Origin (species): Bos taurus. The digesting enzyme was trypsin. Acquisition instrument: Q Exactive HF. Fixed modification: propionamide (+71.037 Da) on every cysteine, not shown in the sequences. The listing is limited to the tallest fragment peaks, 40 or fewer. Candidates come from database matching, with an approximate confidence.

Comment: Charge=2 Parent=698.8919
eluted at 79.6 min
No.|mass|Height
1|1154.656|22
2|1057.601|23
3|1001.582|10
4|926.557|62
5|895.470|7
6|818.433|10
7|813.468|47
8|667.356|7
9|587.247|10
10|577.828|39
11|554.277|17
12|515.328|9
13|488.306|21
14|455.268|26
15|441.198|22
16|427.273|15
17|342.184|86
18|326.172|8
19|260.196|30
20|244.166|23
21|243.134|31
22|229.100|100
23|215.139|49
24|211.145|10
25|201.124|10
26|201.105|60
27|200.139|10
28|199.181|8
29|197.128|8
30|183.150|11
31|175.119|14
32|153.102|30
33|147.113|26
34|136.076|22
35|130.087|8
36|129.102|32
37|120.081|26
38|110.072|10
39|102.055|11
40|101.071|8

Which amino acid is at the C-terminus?
Lysine [K].

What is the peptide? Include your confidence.
LEPMIIPDLDLK (high)

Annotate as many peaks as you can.
102.055 → immonium E
129.102 → y1-H2O
130.087 → y1-NH3
147.113 → y1
183.150 → internal IP-CO
201.105 → internal PM-CO
211.145 → internal IP
215.139 → a2
229.100 → internal PM
243.134 → b2
260.196 → y2
326.172 → internal IPD
342.184 → y6-NH3(2+)
441.198 → internal PDLD
455.268 → y8-NH3(2+)
488.306 → y4
554.277 → internal PDLDL
577.828 → y10(2+)
813.468 → y7
926.557 → y8
1057.601 → y9
1154.656 → y10